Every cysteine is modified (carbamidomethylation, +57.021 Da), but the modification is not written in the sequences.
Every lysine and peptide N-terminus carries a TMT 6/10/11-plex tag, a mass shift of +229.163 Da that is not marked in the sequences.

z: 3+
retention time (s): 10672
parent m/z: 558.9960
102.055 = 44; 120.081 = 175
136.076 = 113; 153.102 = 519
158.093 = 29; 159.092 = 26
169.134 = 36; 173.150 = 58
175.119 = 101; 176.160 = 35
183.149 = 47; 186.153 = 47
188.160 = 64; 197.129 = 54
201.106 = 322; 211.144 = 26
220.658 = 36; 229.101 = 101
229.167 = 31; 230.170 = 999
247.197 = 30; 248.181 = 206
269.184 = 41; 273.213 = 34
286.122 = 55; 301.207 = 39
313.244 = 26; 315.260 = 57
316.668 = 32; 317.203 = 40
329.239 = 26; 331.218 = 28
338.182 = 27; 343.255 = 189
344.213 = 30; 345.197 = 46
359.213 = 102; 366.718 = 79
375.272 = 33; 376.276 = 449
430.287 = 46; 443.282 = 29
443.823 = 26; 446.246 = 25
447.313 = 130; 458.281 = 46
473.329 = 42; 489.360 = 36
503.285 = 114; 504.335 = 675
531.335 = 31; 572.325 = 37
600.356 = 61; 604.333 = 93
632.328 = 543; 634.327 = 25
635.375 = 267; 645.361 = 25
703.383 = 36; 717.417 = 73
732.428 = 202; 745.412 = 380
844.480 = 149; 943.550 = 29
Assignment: LCEIVVPMGAK
ID confidence: 0.99
Competing matches: none close
Modifications: only the fixed ones
Elemental formula: C69[13C]8H133N15[15N]2O19S2
Theoretical neutral mass: 1673.9614 Da
Precursor error: +2.8 ppm
Intensity explained: 67%
Bond coverage: 10 of 10
Annotation: immonium E (102.06), int(VP-CO) (169.13), int(VP) (197.13), int(PM-CO) (201.11), int(PM) (229.10), tag ion (230.17), int(PMG) (286.12), a1 (315.26), b1 (343.26), y5++ (366.72), y1 (376.28), y2-NH3 (430.29), y2 (447.31), b2 (503.29), y3 (504.34), a3 (604.33), b3 (632.33), y4 (635.38), a4 (717.42), y5 (732.43), b4 (745.41), b5 (844.48), b6 (943.55)

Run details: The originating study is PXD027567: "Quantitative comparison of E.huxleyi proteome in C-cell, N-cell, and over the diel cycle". The sample material stems from Emiliania huxleyi. Cells sonicated in SDS buffer, FASP/on-filter tryptic digest, TMT labelling, C18 desalting; nanoLC (EASY-nLC 1000, C18, 4 h gradient) on Q Exactive HF. The protease here was trypsin. Instrument and fragmentation method: Q Exactive HF, HCD.